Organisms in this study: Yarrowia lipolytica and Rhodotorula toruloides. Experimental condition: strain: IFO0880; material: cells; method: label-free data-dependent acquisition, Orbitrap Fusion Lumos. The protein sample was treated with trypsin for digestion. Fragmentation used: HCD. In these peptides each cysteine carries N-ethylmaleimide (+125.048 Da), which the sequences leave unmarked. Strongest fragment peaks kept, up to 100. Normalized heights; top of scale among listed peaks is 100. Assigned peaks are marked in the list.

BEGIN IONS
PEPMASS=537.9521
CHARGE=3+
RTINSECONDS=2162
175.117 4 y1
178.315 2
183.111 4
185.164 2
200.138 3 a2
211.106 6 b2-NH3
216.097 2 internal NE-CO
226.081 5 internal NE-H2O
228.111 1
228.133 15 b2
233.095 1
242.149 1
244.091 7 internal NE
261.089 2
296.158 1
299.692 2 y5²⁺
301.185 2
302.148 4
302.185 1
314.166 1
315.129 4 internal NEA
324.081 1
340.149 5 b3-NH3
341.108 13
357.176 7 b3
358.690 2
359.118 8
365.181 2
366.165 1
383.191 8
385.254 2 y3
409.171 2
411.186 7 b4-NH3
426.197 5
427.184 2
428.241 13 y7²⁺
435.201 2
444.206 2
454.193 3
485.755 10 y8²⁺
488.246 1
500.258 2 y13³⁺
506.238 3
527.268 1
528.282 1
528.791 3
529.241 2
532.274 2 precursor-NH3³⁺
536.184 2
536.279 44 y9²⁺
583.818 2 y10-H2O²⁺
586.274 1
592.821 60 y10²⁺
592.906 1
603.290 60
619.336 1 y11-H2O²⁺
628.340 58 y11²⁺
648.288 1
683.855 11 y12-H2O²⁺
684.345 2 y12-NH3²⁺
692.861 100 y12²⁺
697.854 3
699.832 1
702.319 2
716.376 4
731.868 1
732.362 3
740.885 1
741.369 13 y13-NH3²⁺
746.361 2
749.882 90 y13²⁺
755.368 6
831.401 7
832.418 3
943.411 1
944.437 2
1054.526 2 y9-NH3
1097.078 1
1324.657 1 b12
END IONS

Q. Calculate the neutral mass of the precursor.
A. Result 1610.834 Da; calc: (m/z − 1.00728) × 3.

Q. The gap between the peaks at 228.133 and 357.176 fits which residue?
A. Observed 129.043, residue mass 129.043, matched to glutamate (E).

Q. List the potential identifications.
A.
#1 INEALTDQEGRPLR: almost certain, 99%